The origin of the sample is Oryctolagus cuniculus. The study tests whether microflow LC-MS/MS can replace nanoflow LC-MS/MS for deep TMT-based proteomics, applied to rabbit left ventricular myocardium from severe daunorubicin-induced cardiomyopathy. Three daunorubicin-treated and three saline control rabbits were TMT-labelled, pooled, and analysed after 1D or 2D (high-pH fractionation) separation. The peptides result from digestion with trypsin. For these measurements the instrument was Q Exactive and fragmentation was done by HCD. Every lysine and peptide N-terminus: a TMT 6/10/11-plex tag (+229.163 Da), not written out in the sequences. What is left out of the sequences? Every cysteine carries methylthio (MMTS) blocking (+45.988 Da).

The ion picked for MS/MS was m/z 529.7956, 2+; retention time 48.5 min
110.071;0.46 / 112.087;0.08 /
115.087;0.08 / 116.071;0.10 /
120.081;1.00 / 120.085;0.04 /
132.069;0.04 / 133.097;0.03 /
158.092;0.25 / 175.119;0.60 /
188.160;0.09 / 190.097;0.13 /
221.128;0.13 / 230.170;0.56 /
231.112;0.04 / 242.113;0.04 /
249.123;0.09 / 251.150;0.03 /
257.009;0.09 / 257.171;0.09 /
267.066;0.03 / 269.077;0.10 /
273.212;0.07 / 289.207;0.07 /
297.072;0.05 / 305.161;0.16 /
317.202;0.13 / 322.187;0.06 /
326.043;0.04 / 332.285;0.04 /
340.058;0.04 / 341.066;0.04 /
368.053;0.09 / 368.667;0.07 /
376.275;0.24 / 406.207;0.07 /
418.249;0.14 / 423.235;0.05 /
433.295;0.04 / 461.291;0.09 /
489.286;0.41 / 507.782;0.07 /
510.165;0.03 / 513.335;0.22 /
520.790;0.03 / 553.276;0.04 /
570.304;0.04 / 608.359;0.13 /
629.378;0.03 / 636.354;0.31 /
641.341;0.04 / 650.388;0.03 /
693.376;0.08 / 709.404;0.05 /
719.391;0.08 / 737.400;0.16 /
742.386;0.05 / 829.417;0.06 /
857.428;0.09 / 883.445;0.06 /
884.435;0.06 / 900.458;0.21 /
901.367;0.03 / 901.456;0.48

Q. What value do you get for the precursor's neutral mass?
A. Subtract 1.00728 from the m/z and multiply the result by 2: 1057.577 Da.

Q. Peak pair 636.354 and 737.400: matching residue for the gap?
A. Observed difference: 101.046. Matching residue: threonine (T). Residue mass: 101.048.

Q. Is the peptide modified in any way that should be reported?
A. No.

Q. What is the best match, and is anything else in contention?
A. STAFTFR
Probability: 99%
Other candidates: none found

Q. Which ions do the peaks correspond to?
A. [(112.087, "imm. R-NH3"), (120.081, "imm. F"), (158.092, "y1-NH3"), (175.119, "y1"), (221.128, "int(FT-CO)"), (230.170, "intact tag"), (231.112, "int(FT-H2O)"), (249.123, "int(FT)"), (289.207, "a1"), (305.161, "y2-NH3"), (317.202, "b1"), (322.187, "y2"), (406.207, "y3-NH3"), (418.249, "b2"), (423.235, "y3"), (461.291, "a3"), (489.286, "b3"), (520.790, "prec-H2O 2+"), (553.276, "y4-NH3"), (570.304, "y4"), (608.359, "a4"), (636.354, "b4"), (641.341, "y5"), (709.404, "a5"), (719.391, "b5-H2O"), (737.400, "b5"), (742.386, "y6")]